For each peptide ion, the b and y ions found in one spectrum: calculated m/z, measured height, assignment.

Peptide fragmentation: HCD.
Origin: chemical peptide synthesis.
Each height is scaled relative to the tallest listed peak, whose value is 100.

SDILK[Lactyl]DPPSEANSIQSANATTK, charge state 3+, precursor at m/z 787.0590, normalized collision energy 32
147.11 [25] "y(1)"
203.07 [12] "b(2)"
248.16 [16] "y(2)"
316.15 [100] "b(3)"
349.21 [12] "y(3)"
410.71 [3] "y(8)^2+"
420.25 [10] "y(4)"
429.23 [48] "b(4)"
467.25 [13] "y(9)^2+"
513.26 [1] "b(9)^2+"
603.31 [8] "y(12)^2+"
605.33 [20] "y(6)"
613.30 [11] "b(11)^2+"
629.35 [27] "b(5)"
692.36 [55] "y(7)"
713.84 [1] "b(13)^2+"
744.38 [42] "b(6)"
759.87 [4] "y(15)^2+"
770.38 [11] "b(14)^2+"
808.40 [84] "y(16)^2+"
820.42 [76] "y(8)"
841.43 [10] "b(7)"
865.91 [7] "y(17)^2+"
913.44 [1] "b(17)^2+"
938.48 [2] "b(8)"
970.47 [2] "b(18)^2+"
1020.53 [11] "y(10)"
1022.51 [3] "y(19)^2+"
1056.51 [2] "b(20)^2+"
1134.57 [7] "y(11)"
1136.57 [1] "y(21)^2+"
1154.56 [11] "b(10)"
1205.61 [8] "y(12)"
1225.59 [9] "b(11)"
1334.65 [4] "y(13)"
1339.64 [2] "b(12)"
1426.67 [9] "b(13)"
1518.74 [12] "y(15)"
1539.75 [2] "b(14)"

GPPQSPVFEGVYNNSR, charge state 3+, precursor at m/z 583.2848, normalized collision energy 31
155.08 [32] "b(2)"
175.12 [46] "y(1)"
245.62 [5] "y(4)^2+"
252.13 [21] "b(3)"
262.15 [12] "y(2)"
327.15 [34] "y(5)^2+"
376.19 [19] "y(3)"
380.19 [13] "b(4)"
467.22 [23] "b(5)"
490.24 [37] "y(4)"
543.25 [3] "y(9)^2+"
653.30 [100] "y(5)"
663.35 [50] "b(7)"
752.37 [27] "y(6)"
809.39 [82] "y(7)"
845.91 [4] "y(15)^2+"
938.43 [20] "y(8)"
996.48 [16] "b(10)"
1085.50 [27] "y(9)"
1095.55 [3] "b(11)"
1184.57 [2] "y(10)"
1281.62 [4] "y(11)"

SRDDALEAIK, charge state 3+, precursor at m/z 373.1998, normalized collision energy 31
147.11 [89] "y(1)"
180.09 [2] "b(3)^2+"
230.64 [1] "y(4)^2+"
237.60 [4] "b(4)^2+"
244.14 [2] "b(2)"
260.20 [24] "y(2)"
273.12 [10] "b(5)^2+"
287.18 [7] "y(5)^2+"
331.23 [20] "y(3)"
359.17 [4] "b(3)"
394.18 [1] "b(7)^2+"
429.70 [1] "b(8)^2+"
460.28 [65] "y(4)"
474.19 [50] "b(4)"
486.24 [2] "b(9)^2+"
545.23 [100] "b(5)"
573.36 [20] "y(5)"
644.40 [1] "y(6)"
658.32 [14] "b(6)"
759.42 [1] "y(7)"
787.36 [2] "b(7)"
858.40 [1] "b(8)"

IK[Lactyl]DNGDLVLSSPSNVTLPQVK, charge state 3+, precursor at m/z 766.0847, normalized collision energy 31
147.11 [41] "y(1)"
236.15 [1] "y(4)^2+"
246.18 [10] "y(2)"
314.21 [39] "b(2)"
358.17 [38] "b(6)^2+"
374.24 [6] "y(3)"
392.75 [1] "y(7)^2+"
429.23 [27] "b(3)"
464.24 [22] "b(8)^2+"
471.29 [100] "y(4)"
493.29 [8] "y(9)^2+"
520.78 [1] "b(9)^2+"
541.81 [23] "y(10)^2+"
543.28 [6] "b(4)"
564.30 [4] "b(10)^2+"
584.38 [10] "y(5)"
600.30 [12] "b(5)"
656.34 [10] "b(12)^2+"
685.42 [35] "y(6)"
715.33 [24] "b(6)"
734.92 [3] "y(14)^2+"
784.49 [2] "y(7)"
791.46 [1] "y(15)^2+"
828.41 [70] "b(7)"
898.54 [10] "y(8)"
927.48 [35] "b(8)"
985.57 [9] "y(9)"
992.02 [4] "y(19)^2+"
1040.56 [6] "b(9)"
1082.62 [34] "y(10)"
1169.65 [7] "y(11)"
1256.68 [22] "y(12)"
1311.68 [1] "b(12)"
1369.77 [6] "y(13)"

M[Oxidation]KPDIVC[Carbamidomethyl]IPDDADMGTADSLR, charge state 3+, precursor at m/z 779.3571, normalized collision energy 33
175.12 [17] "y(1)"
276.14 [8] "b(2)"
288.20 [6] "y(2)"
375.24 [29] "y(3)"
490.26 [10] "y(4)"
561.30 [15] "y(5)"
601.30 [17] "b(5)"
662.35 [14] "y(6)"
682.29 [27] "y(13)^2+"
700.37 [28] "b(6)"
719.37 [71] "y(7)"
850.41 [52] "y(8)"
965.44 [38] "y(9)"
1036.47 [23] "y(10)"
1151.50 [28] "y(11)"
1266.53 [21] "y(12)"
1363.58 [100] "y(13)"

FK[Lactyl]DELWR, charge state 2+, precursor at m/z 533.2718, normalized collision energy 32
175.12 [22] "y(1)"
302.17 [1] "y(4)^2+"
348.19 [15] "b(2)"
361.20 [12] "y(2)"
459.74 [10] "y(6)^2+"
463.22 [9] "b(3)"
474.28 [12] "y(3)"
592.26 [2] "b(4)"
603.32 [20] "y(4)"
705.35 [1] "b(5)"
718.35 [100] "y(5)"
918.47 [31] "y(6)"

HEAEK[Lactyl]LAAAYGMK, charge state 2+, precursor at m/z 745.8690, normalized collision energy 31
147.11 [94] "y(1)"
267.11 [100] "b(2)"
278.15 [11] "y(2)"
335.17 [33] "y(3)"
338.15 [14] "b(3)"
390.70 [5] "b(6)^2+"
412.72 [4] "y(8)^2+"
426.22 [23] "b(7)^2+"
461.74 [9] "b(8)^2+"
467.19 [23] "b(4)"
498.24 [47] "y(4)"
569.28 [13] "y(5)"
578.79 [3] "b(10)^2+"
640.31 [16] "y(6)"
667.30 [12] "b(5)"
711.35 [63] "y(7)"
780.39 [17] "b(6)"
824.43 [28] "y(8)"
851.43 [16] "b(7)"
922.46 [15] "b(8)"
993.50 [25] "b(9)"
1024.55 [14] "y(9)"
1153.59 [11] "y(10)"
1156.56 [6] "b(10)"
1213.58 [15] "b(11)"
1224.63 [48] "y(11)"
1344.63 [1] "b(12)"
1353.67 [15] "y(12)"